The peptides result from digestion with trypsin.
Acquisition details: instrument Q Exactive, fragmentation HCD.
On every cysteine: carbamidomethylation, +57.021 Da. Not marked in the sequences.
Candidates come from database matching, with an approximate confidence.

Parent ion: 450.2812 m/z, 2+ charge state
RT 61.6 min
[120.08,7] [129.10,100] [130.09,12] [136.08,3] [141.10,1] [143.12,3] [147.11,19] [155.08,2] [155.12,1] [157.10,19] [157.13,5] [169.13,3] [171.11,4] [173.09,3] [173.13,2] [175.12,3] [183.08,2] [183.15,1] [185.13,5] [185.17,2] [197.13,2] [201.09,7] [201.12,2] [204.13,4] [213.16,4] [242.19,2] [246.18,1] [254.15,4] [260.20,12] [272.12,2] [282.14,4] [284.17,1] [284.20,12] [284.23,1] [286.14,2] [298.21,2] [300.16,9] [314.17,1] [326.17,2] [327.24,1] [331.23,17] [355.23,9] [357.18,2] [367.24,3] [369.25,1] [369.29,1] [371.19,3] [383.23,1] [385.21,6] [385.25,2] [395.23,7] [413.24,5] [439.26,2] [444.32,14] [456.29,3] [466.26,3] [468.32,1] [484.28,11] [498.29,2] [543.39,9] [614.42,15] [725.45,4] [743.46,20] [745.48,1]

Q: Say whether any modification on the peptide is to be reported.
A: The answer is no.

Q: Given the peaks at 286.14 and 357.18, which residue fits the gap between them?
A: The gap amounts to 71.04; the matching residue is alanine (A) at residue mass 71.04.

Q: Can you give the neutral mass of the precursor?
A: 898.548 Da, obtained as 2 × (m/z − 1.00728).

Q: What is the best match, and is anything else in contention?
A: GVEAVLAIK (firm)

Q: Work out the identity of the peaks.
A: a2 at 129.10, y1-NH3 at 130.09, int. AV-CO at 143.12, y1 at 147.11, b2 at 157.10, int. LA-CO at 157.13, int. AV at 171.11, int. EA-CO at 173.09, int. EA-H2O at 183.08, int. LA at 185.13, int. VL-CO at 185.17, int. EA at 201.09, int. VL at 213.16, y2-H2O at 242.19, y2 at 260.20, int. VEA-H2O at 282.14, int. AVL at 284.20, b3 at 286.14, int. LAI at 298.21, int. VEA at 300.16, y3 at 331.23, int. AVLA at 355.23, b4 at 357.18, int. EAVL at 413.24, y4 at 444.32, y5 at 543.39, y6 at 614.42, y7-H2O at 725.45, y7 at 743.46

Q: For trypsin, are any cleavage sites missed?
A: None were missed.